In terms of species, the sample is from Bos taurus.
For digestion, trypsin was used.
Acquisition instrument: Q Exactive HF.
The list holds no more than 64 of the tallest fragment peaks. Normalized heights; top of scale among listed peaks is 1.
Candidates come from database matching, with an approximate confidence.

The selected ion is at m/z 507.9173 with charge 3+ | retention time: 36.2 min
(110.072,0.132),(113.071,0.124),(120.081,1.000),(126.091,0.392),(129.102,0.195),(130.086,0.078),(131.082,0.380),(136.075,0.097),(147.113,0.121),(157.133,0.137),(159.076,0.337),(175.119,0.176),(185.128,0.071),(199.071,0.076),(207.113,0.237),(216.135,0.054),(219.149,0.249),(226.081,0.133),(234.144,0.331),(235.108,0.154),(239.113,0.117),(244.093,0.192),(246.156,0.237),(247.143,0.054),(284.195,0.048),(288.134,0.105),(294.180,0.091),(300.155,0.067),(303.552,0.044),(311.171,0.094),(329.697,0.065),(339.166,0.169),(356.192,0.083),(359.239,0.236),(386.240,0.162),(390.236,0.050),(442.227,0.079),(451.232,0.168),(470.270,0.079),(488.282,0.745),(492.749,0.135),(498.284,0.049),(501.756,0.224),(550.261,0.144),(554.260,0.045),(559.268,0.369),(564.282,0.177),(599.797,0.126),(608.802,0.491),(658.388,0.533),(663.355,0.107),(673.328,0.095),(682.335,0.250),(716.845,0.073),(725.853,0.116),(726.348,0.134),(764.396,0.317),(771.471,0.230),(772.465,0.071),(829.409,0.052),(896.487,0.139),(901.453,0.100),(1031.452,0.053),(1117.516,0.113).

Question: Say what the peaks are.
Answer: y1 = 147.113; y2 = 234.144; y4 = 390.236; y5 = 564.282; y6 = 663.355; y7 = 764.396; y8 = 901.453; y8^2 = 451.232; y9^2 = 501.756; y10^2 = 559.268; y11^2 = 608.802; y12^2 = 682.335; y13^2 = 725.853; b2 = 159.076; y1-H2O = 129.102; y1-NH3 = 130.086; y2-H2O = 216.135; y8-H2O^2 = 442.227; y9-H2O^2 = 492.749; y10-H2O^2 = 550.261; y11-H2O^2 = 599.797; y12-H2O^2 = 673.328; y13-H2O^2 = 716.845; b3-H2O = 288.134; a2 = 131.082; SF-CO internal = 207.113; FV-CO internal = 219.149; SF internal = 235.108; TH internal = 239.113; FV internal = 247.143; H immonium = 110.072; F immonium = 120.081; y13^2 13C = 726.348

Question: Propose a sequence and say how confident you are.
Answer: ASFVDTHTVC(pam)GVSK
How sure: 0.99
Next best: n/a

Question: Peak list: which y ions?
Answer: y1, y2, y4, y5, y6, y7, y8, y9, y10, y11, y12 and y13.

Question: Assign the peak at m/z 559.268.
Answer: The peak at m/z 559.268 belongs to y10^2, i.e. the last 10 residues (DTHTVCGVSK), charge 2+.

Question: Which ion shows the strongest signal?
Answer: The ion F immonium accounts for m/z 120.081: the immonium ion of phenylalanine.

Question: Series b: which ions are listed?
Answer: b2.